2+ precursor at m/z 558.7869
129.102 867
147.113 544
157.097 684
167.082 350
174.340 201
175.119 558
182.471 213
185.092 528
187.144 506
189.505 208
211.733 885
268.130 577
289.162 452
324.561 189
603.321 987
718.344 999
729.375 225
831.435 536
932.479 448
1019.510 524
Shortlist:
1. PSTIDGKENR: 99%
Modifications: none
Molecular formula: C45H77N15O18
Calculated mass: 1115.5571 Da
Bond coverage: 7 of 9
Protein match: Benzaldehyde dehydrogenase YfmT (yfmT, O06478)
Protein positions: 129-138
Organism: Bacillus subtilis
Peak annotations: {"175.12": "y1", "289.16": "y2", "603.32": "y5", "718.34": "y6", "831.44": "y7", "932.48": "y8", "1019.51": "y9", "185.09": "b2", "167.08": "b2-H2O", "268.13": "b3-H2O", "157.10": "a2"}

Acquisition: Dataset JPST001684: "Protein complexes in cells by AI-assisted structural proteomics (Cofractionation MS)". Sample origin: Bacillus subtilis subsp. subtilis str. 168. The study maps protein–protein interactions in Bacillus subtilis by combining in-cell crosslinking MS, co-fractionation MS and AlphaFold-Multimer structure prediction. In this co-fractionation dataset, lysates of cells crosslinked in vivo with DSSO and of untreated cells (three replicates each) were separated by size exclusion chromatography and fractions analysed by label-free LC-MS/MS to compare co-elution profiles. Conditions of this sample: strain: 168. Proteins were cut into peptides with trypsin. Run on Q Exactive.